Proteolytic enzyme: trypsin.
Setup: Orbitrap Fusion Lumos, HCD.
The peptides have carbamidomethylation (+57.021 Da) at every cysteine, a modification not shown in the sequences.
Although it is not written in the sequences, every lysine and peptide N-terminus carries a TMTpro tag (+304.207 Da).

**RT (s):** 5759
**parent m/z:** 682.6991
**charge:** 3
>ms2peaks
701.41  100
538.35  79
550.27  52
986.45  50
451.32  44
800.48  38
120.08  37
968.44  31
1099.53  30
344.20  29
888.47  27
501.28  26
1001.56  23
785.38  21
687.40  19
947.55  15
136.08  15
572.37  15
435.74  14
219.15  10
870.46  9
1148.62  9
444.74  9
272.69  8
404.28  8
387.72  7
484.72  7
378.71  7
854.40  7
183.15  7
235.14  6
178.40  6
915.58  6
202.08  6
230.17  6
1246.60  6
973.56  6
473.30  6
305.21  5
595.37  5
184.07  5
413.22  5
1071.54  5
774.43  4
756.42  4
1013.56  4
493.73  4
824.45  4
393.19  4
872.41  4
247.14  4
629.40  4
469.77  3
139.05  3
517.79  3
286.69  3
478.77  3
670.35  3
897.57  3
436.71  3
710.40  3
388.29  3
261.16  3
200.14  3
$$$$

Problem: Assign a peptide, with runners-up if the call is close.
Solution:
1. VS(+79.97)VDSNLFVYSK (confidence 99%)

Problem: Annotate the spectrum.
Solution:
120.08,imm F
136.08,imm Y
184.07,SN-18 internal
202.08,SN internal
219.15,FV-28 internal
247.14,FV internal
261.16,LF internal
305.21,intact tag
404.28,b1
451.32,y1
473.30,b2-98
538.35,y2
572.37,b3-98
670.35,b3
687.40,b4-98
701.41,y3
774.43,b5-98
785.38,b4
800.48,y4
854.40,b5-18
872.41,b5
888.47,b6-98
947.55,y5
968.44,b6-18
986.45,b6
1001.56,b7-98
1071.54,a7
1099.53,b7
1148.62,b8-98
1246.60,b8

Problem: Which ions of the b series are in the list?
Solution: b1, b3, b4, b5, b6, b7 and b8.

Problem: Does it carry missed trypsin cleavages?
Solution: Zero.

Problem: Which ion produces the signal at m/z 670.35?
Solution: m/z 670.35 is labelled b3, which refers to the first 3 residues (VSV), charge 1+.

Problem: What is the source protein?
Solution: DmX-like protein 2 (DMXL2, Q8TDJ6), residues 1139 to 1150.